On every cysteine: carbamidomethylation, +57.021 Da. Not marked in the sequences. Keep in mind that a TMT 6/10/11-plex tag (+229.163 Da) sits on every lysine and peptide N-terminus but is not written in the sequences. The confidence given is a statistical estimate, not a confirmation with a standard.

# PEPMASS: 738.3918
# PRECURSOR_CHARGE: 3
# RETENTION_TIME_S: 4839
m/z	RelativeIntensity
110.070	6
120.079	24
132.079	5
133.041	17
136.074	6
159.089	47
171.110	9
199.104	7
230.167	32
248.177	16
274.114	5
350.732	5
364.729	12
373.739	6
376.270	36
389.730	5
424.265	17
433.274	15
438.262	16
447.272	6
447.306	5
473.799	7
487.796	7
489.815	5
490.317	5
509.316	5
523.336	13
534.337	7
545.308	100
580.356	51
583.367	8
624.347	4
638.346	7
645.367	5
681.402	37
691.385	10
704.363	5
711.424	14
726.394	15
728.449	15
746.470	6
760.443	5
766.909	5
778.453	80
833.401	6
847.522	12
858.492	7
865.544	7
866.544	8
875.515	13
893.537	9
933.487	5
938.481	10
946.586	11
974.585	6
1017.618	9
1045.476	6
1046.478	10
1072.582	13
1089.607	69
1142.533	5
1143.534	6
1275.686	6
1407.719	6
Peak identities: 376.270 -> y1 +K, 523.336 -> y2 +F, 580.356 -> y3 +G, 681.402 -> y4 +T, 778.453 -> y5 +P, 389.730 -> y5^2, 938.481 -> y6 +C, 728.449 -> b4, 364.729 -> b4^2, 875.515 -> b5 +F, 438.262 -> b5^2, 974.585 -> b6 +V, 487.796 -> b6^2, 1089.607 -> b7 +D, 545.308 -> b7^2, 1275.686 -> b8 +W, 638.346 -> b8^2, 760.443 -> y5-H2O, 583.367 -> b3-NH3, 711.424 -> b4-NH3, 858.492 -> b5-NH3, 1072.582 -> b7-NH3, 847.522 -> a5, 946.586 -> a6, 171.110 -> internal-PT-CO, 199.104 -> internal-PT, 120.079 -> imm(F), 133.041 -> imm(C(cam)), 159.089 -> imm(W), 230.167 -> cleaved tag
Interpretation: RTIQFVDWCPTGFK, probability 99%
PTMs: only the fixed ones
Calculated mass: 2212.1869 Da
Explained intensity: 73%
Bonds covered: 10 of 13
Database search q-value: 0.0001
Neutral mass: 2212.154 Da
Stretches of unproven order: R1-Q4

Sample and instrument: Sample origin: Mus musculus. Experimental condition: run type: fraction series; material: striatum; mixed conditions: vehicle + L-dopa and sitagliptin + L-dopa; fraction: fraction 01. Digested with trypsin. The spectra come from Orbitrap Exploris 240, and fragmentation was by HCD.